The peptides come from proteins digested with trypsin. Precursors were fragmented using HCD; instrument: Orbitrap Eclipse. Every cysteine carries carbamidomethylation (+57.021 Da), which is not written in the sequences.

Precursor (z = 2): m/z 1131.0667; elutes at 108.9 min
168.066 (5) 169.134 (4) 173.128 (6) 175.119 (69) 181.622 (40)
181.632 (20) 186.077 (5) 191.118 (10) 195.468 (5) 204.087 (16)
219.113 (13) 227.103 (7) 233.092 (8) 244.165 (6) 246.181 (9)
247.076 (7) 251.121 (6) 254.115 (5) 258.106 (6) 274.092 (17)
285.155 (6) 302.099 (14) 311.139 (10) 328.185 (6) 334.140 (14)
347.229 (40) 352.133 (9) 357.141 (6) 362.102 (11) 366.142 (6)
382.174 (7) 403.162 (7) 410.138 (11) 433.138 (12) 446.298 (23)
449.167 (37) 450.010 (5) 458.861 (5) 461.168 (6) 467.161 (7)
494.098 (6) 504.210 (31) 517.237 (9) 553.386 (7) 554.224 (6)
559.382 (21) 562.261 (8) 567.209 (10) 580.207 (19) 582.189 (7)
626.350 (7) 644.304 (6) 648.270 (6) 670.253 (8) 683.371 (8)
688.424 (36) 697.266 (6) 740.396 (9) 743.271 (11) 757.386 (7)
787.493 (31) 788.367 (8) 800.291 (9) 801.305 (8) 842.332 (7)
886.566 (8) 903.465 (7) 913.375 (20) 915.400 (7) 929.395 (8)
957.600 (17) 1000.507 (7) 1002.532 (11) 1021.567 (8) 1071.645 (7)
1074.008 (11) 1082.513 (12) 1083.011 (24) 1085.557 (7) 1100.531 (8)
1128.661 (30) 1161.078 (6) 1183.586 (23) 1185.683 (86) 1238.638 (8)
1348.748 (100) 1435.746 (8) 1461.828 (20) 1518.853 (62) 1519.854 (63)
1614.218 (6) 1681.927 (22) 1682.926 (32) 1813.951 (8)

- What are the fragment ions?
  y_2 +VK 246.181, y_3 +T 347.229, y_4 +V 446.298, y_5 +L 559.382, y_6 +E 688.424, y_7 +V 787.493, y_8 +V 886.566, y_9 +A 957.600, y_10 +N 1071.645, y_11 +G 1128.661, y_12 +G 1185.683, y_13 +Y 1348.748, y_14 +L 1461.828, y_15 +G 1518.853, y_16 +Y 1681.927, b_2 +FA 219.113, b_3 +D 334.140, b_4 +D 449.167, b_5 +M 580.207, b_6 +Y 743.271, b_7 +G 800.291, b_8 +L 913.375, a_2 191.118, internal-DM 247.076, internal-NAV 285.155, internal-ADD 302.099, internal-VVE 328.185, internal-MYG 352.133, internal-DDM 362.102, internal-DMY 410.138, internal-ADDM 433.138, internal-DMYG 467.161, y_15 iso1 1519.854, y_16 iso1 1682.926

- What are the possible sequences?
  FADDMYGLYGGNAVVELVTVK
Confidence: near certain, 99%

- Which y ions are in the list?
  y2, y3, y4, y5, y6, y7, y8, y9, y10, y11, y12, y13, y14, y15 and y16.